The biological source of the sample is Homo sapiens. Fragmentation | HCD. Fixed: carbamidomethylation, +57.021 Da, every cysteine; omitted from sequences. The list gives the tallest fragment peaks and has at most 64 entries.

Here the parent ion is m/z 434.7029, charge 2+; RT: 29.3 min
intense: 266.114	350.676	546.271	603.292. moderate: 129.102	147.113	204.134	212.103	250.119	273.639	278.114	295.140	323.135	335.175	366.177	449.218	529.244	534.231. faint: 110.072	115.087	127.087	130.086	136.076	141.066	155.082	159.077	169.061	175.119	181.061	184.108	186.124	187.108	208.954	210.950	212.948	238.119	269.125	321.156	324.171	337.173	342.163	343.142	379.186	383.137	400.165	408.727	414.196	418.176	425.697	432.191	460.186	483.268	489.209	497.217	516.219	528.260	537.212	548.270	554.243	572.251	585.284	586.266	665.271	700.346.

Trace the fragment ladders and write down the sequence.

The neutral mass calculated from the precursor m/z 434.7029 and charge 2+ is 867.391 Da.

y series | from C-terminus | start H2O + H+ (19.018):
y1 147.113: +128.095 = K
y2 204.134: +57.021 = G
y3 335.175: +131.041 = M
y4 449.218: +114.043 = N
y5 546.271: +97.053 = P
y6 603.292: +57.021 = G
y7 700.346: +97.054 = P
Mass difference, last y ion to MH+: 168.05 = a stretch of undetermined residues

Stepping through the b ions from the N-terminus, beginning from a proton (1.007):
b? 169.061: +168.054 = a stretch of undetermined residues
b? 266.114: +97.053 = P
b? 323.135: +57.021 = G
b? 534.231: +211.096 = a gap consistent with N + P
b? 665.271: +131.040 = M
The whole peptide (MH+ - H2O) lies 185.12 above the last b ion, matching a gap consistent with G + K

That gives [gap 168.054]PGPNMGK; these steps do not settle the rest.

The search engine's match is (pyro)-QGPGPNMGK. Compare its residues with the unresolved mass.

(pyro)-QG weighs 168.053, for the gap of 168.054.
Calculated mass 867.391 Da; observed 867.391 Da.

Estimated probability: 99%
Explained peaks: y1 at 147.113, y2 at 204.134, y3 at 335.175, y4 at 449.218, y5 at 546.271, y5²⁺ at 273.639, y6 at 603.292, y7 at 700.346, y7²⁺ at 350.676, y8²⁺ at 379.186, b2 at 169.061, b3 at 266.114, b4 at 323.135, b6 at 534.231, b7 at 665.271, y1-H2O at 129.102, y1-NH3 at 130.086, y2-H2O at 186.124, y2-NH3 at 187.108, y4-NH3 at 432.191, y5-NH3 at 529.244, y6-NH3 at 586.266, y7-NH3²⁺ at 342.163, b6-H2O at 516.219, a2 at 141.066, a3 at 238.119, a4 at 295.140, parent-H2O²⁺ at 425.697, GP-CO internal at 127.087, GP internal at 155.082, PN-CO internal at 184.108, PN internal at 212.103, GPN internal at 269.125, PNM internal at 343.142, PGPN internal at 366.177, GPNM internal at 400.165, PGPNM internal at 497.217, PGPNMG internal at 554.243